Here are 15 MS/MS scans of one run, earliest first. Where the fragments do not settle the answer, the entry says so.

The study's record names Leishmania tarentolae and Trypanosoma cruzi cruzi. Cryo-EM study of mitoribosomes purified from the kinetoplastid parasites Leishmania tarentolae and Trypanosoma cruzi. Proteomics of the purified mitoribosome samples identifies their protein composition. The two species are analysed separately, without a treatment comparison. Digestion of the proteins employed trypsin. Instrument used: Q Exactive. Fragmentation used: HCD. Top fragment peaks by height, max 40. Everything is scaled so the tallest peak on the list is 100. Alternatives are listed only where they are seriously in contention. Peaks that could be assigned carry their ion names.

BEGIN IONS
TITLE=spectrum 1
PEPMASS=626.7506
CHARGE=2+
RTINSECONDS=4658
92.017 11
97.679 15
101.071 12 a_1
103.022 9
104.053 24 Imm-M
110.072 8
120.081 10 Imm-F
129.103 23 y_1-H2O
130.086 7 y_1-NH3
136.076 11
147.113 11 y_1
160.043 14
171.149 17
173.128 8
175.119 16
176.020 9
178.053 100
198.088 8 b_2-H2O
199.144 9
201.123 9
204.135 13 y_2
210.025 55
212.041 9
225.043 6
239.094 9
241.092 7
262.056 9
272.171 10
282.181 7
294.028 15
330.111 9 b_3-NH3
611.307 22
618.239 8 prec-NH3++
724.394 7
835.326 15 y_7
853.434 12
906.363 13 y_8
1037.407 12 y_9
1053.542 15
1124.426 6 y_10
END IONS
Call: QSMASFDEMGK + a sodium ion in place of a proton (+21.982 Da) (site open) 0.90
Protein match: Uncharacterized protein (LtaPh_2822600, A0A640KM97)

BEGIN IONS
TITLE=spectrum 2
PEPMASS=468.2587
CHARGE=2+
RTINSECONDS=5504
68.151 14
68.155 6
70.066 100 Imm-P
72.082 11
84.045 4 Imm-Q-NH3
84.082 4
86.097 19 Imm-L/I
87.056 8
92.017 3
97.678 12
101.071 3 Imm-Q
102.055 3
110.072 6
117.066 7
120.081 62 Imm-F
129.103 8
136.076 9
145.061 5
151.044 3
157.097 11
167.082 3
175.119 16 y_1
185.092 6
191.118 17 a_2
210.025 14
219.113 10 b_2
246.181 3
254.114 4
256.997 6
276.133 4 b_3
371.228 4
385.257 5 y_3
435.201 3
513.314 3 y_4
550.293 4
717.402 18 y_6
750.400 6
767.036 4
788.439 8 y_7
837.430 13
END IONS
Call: FAGFQPLR 0.98
Formula: C45H66N12O10; Calculated monoisotopic mass: 934.5025 Da; Matched intensity: 60%; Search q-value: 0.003; Cleavage: one end was not made by the enzyme

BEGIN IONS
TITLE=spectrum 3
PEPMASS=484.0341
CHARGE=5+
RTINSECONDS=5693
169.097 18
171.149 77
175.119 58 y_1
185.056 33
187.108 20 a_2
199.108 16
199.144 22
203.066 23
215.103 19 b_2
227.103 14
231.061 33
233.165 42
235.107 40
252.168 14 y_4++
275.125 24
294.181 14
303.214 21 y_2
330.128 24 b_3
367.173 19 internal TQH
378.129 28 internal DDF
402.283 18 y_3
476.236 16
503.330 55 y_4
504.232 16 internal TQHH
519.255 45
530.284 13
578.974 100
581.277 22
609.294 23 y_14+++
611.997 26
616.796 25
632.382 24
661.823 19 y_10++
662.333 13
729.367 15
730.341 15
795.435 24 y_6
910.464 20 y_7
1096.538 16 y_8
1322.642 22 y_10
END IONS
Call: VDDFITQHHPEWDYETVKR as its M+1 isotope 0.99
Formula: C109H155N29O34; Calculated monoisotopic mass: 2414.1291 Da; Matched intensity: 38%; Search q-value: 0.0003; Protein match: Pseudouridylate synthase RPUSD4, mitochondrial (LtaPh_0102800, A0A640K7I0)

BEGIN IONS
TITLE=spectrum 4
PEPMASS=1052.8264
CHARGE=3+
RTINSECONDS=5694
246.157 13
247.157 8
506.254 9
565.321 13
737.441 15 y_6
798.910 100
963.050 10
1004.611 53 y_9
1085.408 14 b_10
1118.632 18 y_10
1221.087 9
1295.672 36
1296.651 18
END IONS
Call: C[+57.0215]GEDGHTNDVYFEGKEQANPAVLQLAHR as its M+1 isotope 0.60 / another sequence or form 0.40

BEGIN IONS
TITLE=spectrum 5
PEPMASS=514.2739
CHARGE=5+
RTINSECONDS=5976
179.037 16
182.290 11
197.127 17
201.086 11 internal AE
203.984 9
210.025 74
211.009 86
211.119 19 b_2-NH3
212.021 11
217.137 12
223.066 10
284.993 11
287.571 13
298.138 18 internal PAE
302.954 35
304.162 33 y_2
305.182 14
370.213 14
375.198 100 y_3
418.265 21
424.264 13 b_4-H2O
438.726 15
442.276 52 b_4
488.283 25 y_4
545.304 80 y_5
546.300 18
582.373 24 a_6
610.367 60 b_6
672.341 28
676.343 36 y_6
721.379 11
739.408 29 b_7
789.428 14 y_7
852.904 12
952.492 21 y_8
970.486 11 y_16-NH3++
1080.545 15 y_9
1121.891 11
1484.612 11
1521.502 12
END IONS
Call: ARLTPAEPYRPPHQYLMGLAER as its M+1 isotope 0.99
Formula: C115H180N34O31S; Calculated monoisotopic mass: 2565.3274 Da; Matched intensity: 54%; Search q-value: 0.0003; Protein match: Uncharacterized protein (LtaPh_0801200, A0A640KAH6)

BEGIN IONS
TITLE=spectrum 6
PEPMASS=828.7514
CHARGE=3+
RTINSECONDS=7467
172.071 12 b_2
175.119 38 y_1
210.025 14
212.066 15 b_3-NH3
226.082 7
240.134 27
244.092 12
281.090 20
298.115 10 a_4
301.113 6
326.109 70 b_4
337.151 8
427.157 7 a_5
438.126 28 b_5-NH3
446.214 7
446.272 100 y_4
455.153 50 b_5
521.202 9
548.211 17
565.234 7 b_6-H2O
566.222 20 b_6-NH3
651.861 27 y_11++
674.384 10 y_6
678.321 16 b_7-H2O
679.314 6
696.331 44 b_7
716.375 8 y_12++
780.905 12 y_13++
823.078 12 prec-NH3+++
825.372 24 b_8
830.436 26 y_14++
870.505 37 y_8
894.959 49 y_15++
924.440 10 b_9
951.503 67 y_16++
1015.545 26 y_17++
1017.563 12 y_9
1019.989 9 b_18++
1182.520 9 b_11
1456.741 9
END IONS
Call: GNGN[-17.0265]EKLEVEEERFPVLDASLR 0.55 / GN[-17.0265]GNEKLEVEEERFPVLDASLR 0.15 / another sequence or form 0.30

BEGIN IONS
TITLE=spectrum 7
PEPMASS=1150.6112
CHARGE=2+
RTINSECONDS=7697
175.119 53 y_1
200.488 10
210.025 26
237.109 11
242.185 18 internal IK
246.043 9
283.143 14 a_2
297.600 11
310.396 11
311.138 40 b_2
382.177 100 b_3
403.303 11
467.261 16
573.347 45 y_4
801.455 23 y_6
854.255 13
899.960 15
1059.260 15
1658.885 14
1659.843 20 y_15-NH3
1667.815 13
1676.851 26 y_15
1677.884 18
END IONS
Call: FYAIKPASTIFGSDLDRLER as its M+1 isotope 0.90
Formula: C105H163N27O31; Calculated monoisotopic mass: 2298.2008 Da; Matched intensity: 64%; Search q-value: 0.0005; Protein match: Uncharacterized protein (LtaPh_1912651, A0A640KEC3)

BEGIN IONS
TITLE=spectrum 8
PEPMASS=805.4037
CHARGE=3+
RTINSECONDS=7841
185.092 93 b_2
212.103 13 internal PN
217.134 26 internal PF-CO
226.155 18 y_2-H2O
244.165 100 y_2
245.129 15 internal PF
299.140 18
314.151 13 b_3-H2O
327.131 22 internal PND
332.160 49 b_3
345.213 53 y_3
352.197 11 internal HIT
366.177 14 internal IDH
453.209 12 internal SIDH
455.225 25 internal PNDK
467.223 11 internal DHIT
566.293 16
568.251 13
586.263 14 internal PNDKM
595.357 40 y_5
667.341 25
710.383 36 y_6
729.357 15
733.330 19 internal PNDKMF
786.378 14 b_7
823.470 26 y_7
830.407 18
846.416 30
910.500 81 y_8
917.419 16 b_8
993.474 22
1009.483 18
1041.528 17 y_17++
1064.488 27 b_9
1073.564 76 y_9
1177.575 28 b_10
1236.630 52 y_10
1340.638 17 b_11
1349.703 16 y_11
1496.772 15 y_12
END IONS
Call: SPFPNDKMFLYYSIDHITPK as its M+1 isotope 0.99
Formula: C114H165N25O31S; Calculated monoisotopic mass: 2412.1824 Da; Matched intensity: 85%; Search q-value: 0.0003; Protein match: Uncharacterized protein (LtaPh_0301400, A0A640KCN9)

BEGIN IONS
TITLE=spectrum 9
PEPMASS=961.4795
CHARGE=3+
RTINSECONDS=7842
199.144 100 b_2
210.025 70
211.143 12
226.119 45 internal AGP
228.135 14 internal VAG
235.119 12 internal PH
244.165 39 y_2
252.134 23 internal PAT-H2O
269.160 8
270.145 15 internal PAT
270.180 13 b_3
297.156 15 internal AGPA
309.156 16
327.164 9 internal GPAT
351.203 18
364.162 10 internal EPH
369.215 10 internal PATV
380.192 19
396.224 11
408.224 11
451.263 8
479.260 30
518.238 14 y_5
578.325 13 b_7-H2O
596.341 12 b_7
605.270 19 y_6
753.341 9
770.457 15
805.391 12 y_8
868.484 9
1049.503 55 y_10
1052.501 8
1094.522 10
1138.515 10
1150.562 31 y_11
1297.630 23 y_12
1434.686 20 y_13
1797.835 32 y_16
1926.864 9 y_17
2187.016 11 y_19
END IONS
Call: VVAGPATVFLEPHEHFTPFSLSGGC[+57.0215]PK as its M+1 isotope 0.90
Formula: C133H197N33O37S; Calculated monoisotopic mass: 2880.4269 Da; Matched intensity: 68%; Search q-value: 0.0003; Protein match: Major vault protein-like protein (LtaPh_2102200, A0A640KGN1)

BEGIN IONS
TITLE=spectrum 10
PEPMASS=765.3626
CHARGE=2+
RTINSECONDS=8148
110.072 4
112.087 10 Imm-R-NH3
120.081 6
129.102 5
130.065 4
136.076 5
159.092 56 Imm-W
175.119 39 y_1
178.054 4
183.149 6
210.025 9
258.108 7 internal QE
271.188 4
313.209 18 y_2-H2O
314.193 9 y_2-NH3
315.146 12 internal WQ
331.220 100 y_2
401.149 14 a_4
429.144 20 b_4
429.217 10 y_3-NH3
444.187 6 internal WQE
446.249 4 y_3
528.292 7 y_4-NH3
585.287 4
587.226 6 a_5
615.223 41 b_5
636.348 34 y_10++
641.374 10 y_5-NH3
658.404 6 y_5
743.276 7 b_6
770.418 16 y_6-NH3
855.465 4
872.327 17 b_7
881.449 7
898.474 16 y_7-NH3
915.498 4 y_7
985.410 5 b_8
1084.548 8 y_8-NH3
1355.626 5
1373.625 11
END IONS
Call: C[+39.9949]DGLWQELVDRR 0.75 / another sequence or form 0.25

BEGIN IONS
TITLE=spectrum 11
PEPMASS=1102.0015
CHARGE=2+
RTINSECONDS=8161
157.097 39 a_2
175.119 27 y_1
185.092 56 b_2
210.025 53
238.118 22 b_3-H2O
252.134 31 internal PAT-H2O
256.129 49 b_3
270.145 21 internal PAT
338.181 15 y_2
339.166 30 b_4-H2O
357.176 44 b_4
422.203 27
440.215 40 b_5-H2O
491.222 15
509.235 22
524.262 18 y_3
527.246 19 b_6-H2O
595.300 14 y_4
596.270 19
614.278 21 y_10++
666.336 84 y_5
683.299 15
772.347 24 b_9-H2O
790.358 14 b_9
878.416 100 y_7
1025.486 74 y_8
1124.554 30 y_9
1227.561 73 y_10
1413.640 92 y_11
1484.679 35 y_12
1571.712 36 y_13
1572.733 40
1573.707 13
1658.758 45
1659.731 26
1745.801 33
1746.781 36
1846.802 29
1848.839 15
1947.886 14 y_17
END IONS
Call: SPATTSSSAWCVFPDAAWYR 0.99
Formula: C100H139N25O30S; Calculated monoisotopic mass: 2201.9840 Da; Matched intensity: 73%; Protein match: Uncharacterized protein (LtaPh_1612200, A0A640KCQ4)

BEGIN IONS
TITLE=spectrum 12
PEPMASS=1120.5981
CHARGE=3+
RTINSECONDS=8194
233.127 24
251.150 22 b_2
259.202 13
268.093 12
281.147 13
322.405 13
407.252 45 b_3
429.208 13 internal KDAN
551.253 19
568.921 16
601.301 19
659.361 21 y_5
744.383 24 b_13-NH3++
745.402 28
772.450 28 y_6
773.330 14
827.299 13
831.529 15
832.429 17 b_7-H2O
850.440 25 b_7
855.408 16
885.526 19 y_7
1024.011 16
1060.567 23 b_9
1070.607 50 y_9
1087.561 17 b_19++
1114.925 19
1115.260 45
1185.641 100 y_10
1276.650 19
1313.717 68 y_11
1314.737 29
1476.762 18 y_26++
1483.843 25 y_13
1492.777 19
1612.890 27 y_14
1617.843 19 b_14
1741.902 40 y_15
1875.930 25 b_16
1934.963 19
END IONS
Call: LHRPNMTPLTNTQLEEGLKDANLLNALWR as its M+1 isotope 0.90
Formula: C147H240N44O44S; Calculated monoisotopic mass: 3357.7616 Da; Matched intensity: 62%; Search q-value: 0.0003; Protein match: Ribosomal protein L11, putative (LtaPh_2722900, A0A640KJI4)

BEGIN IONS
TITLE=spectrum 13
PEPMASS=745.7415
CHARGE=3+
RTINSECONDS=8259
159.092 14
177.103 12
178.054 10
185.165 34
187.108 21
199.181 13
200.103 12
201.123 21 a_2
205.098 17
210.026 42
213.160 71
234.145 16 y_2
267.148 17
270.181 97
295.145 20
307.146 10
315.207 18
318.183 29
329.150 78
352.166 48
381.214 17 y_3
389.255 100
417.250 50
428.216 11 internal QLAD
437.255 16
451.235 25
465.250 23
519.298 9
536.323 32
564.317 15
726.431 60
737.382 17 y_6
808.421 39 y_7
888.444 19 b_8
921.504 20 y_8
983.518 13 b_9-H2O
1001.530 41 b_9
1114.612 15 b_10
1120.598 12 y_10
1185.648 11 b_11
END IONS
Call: EVTSSRDLIIAQLADQIFSK as its M+1 isotope 0.90
Formula: C98H164N26O33; Calculated monoisotopic mass: 2233.1954 Da; Matched intensity: 22%; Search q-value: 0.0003; Protein match: G domain-containing protein (LtaPh_3527800, A0A640KT56)

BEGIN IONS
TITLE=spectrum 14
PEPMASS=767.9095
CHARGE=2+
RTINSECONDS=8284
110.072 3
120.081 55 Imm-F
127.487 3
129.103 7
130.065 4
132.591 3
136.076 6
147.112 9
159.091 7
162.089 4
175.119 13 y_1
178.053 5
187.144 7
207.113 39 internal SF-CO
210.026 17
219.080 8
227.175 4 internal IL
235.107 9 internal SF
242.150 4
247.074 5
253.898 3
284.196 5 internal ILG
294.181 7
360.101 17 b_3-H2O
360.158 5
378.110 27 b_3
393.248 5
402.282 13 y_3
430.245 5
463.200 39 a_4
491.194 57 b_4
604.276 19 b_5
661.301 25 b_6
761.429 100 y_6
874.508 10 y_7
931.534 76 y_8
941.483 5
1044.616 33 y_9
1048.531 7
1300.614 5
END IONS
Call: C[+39.9949]SFILGIPFDKVR 0.70 / another sequence or form 0.30

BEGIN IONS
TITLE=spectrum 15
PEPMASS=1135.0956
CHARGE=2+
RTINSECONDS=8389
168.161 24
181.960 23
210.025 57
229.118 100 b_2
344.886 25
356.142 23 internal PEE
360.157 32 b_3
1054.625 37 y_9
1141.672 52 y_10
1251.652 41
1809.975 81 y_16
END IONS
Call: EVMVPEEEAISPETLLNVLR as its M+1 isotope 0.90
Formula: C99H166N24O34S; Calculated monoisotopic mass: 2267.1719 Da; Matched intensity: 66%; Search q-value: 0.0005; Protein match: RNA-editing substrate-binding complex 8 protein HEAT repeats domain-containing protein (LtaPh_3649100, A0A640KVI0)